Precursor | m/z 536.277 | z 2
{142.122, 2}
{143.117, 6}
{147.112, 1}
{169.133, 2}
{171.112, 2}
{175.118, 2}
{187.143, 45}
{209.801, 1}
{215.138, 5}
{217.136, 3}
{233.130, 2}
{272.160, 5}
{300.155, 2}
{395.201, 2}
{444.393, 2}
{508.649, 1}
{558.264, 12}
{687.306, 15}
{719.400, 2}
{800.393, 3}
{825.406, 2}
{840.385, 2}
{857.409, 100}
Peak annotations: 175.118 -> y(1) +R, 395.201 -> y(3) +YG, 558.264 -> y(4) +Y, 687.306 -> y(5) +E, 800.393 -> y(6) +L, 857.409 -> y(7) +G, 215.138 -> b(2) +TI, 272.160 -> b(3) +G, 840.385 -> y(7)-NH3, 187.143 -> a(2), 143.117 -> int. IG-CO, 171.112 -> int. IG, 300.155 -> int. GLE
Candidate: TIGLEYYGR (99%)
Mods: none
Molecular formula: C49H74N12O15
Calculated mass: 1070.5397 Da
Matched intensity: 91%
From protein: Alpha,alpha-trehalose-phosphate synthase [UDP-forming] 5 (TPS5, O23617)
Location: 287-295
Taxon: Arabidopsis thaliana
Measured neutral mass: 1070.539 Da
Cleavage: one end was not made by the enzyme

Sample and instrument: Sample organism: Arabidopsis thaliana. GSrhino tag affinity purification on IgG magnetic beads from total protein extracts (some with DSP cross-linking or digitonin, or TAP), on-bead or in-solution Trypsin/Lys-C digestion, label-free LC-MS/MS on LTQ Orbitrap Velos or Q Exactive. The proteins were cleaved with trypsin.